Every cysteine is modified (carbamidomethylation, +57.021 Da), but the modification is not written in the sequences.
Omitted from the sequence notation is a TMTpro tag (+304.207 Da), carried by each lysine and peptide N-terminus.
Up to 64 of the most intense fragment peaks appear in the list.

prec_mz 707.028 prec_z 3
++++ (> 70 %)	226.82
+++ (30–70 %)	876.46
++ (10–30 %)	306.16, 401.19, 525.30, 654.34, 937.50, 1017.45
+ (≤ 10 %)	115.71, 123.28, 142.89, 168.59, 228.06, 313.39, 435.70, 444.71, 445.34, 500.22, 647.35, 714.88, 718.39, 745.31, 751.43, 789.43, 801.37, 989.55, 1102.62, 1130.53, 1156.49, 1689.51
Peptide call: GYEM[+15.9949]SELLSAALLDMR (near certain, 99%)
Formula: C85[13C]7H152N20[15N]2O30S2
Monoisotopic mass: 2118.0662 Da
Share of listed intensity explained: 39%
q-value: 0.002
Precursor neutral mass: 2118.062 Da
Residues whose order the peaks leave open: G1-Y2, S5-E6, L12-D14, M15-R16
Annotation: {"876.46": "y8", "306.16": "y2", "654.34": "b3", "1017.45": "b6", "525.30": "b2", "789.43": "y7", "647.35": "y5", "1130.53": "b7", "718.39": "y6", "989.55": "y9", "801.37": "b4", "1102.62": "y10"}

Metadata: The peptides come from proteins digested with trypsin. MS instrument: Orbitrap Fusion Lumos.